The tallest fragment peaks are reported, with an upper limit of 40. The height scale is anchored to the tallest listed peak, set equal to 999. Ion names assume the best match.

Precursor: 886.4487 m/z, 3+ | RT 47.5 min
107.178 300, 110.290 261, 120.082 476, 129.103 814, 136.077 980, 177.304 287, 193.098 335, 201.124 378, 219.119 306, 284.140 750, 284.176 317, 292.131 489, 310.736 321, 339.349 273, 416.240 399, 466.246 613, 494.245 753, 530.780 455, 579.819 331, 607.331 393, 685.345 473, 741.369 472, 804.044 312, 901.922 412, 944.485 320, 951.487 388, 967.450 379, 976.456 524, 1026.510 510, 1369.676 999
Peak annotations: {"284.176": "y2 +HK", "944.485": "y8", "1369.676": "y12", "685.345": "y12^2", "976.456": "y16^2", "494.245": "b4", "607.331": "b5 +L", "129.103": "y1-H2O", "193.098": "b2-H2O", "284.140": "PW internal", "292.131": "YQ internal", "120.082": "Imm-F", "136.077": "Imm-Y"}
Interpretation: (-17.03)-QVPWLVYQYQPDNVFFSHAAHK
Confidence: highly likely
Chemical formula: C128H173N31O32
Share of listed intensity explained: 54%
Bond coverage: 6 of 21
Precursor neutral mass: 2656.324 Da

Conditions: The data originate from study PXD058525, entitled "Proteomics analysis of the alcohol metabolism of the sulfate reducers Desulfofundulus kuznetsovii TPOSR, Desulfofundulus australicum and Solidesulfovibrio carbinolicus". The sample: material: cells; genotype: wild type; treatment: electron donor: methanol; dose: 20 mM; medium: sulfate basal medium with cobalt and vitamin B12; time: mid-exponential phase. The protease used was trypsin. MS2 spectra: HCD, acquired on Orbitrap Exploris 480.